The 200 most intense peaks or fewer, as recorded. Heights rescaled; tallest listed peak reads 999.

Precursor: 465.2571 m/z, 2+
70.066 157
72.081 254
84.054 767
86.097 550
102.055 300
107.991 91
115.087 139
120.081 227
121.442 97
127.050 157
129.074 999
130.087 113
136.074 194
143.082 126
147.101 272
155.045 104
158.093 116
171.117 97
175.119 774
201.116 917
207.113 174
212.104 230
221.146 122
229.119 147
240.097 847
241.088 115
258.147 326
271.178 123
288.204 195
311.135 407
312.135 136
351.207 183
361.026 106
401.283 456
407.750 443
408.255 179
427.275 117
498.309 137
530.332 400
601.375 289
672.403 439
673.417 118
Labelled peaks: 175.119 -> y1 +R, 288.204 -> y2 +I, 401.283 -> y3 +L, 530.332 -> y4 +E, 601.375 -> y5 +A, 672.403 -> y6 +A, 158.093 -> y1-NH3, 271.178 -> y2-NH3, 240.097 -> b2-H2O, 311.135 -> b3-H2O, 102.055 -> a1, 115.087 -> AA-CO internal, 143.082 -> AA internal, 86.097 -> imm L/I, 312.135 -> b3-H2O M+1
ID: EQAAELIR, 99%
Chemical formula: C39H68N12O14 | Monoisotopic mass: 928.4978 Da | Precursor error: +2.0 ppm | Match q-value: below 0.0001 | Measured neutral mass: 928.500 Da | Residues whose order the peaks leave open: E1-Q2

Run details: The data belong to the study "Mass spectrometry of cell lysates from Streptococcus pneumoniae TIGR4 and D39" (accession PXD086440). Species in the dataset: Streptococcus pneumoniae TIGR4 and Streptococcus pneumoniae D39. Proteolysis: trypsin. Spectrometer: Q Exactive HF.